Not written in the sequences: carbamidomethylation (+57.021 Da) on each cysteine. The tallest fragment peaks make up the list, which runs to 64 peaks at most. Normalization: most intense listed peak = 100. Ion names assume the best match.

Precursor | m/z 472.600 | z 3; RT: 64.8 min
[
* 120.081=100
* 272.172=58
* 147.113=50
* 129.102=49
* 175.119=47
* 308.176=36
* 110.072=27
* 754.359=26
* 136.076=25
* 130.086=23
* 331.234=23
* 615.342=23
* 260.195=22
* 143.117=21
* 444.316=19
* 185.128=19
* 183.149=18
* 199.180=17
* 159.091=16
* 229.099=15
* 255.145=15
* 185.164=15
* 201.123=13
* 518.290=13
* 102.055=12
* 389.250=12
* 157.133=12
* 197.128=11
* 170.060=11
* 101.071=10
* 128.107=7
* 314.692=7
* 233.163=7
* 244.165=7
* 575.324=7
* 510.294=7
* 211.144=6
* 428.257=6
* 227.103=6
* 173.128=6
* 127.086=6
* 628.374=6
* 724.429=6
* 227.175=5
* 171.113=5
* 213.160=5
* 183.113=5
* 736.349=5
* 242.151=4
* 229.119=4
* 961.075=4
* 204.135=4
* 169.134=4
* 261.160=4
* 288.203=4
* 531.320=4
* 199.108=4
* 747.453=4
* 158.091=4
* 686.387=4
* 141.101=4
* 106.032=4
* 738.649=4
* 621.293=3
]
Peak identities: y1 147.113 | y2 261.160 | b2 201.123 | b6 628.374 | y1-H2O 129.102 | y1-NH3 130.086 | y4-NH3 428.257 | b2-H2O 183.113 | a2 173.128 | imm(Q) 101.071
Matches:
1. LSSLNLTNQALNK - good
Chemical formula: C60H106N18O21
Monoisotopic mass: 1414.7780 Da
Explained intensity: 19%
Backbone bonds with an ion: 4 of 12
Organism: Homo sapiens
Order taken from the database: L1-S2, S3-L6, T7-L11

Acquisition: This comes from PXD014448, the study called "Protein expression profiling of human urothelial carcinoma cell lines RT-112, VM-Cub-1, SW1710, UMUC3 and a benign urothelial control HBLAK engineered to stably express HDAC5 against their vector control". Source organism: Homo sapiens. Sample details: strain: RT-112; material: cultured cells; genotype: HDAC5 overexpression (lentiviral); health: urothelial carcinoma; medium: DMEM GlutaMAX with 10% fetal calf serum. The sample was digested using trypsin. Instrument = Q Exactive; fragmentation = HCD.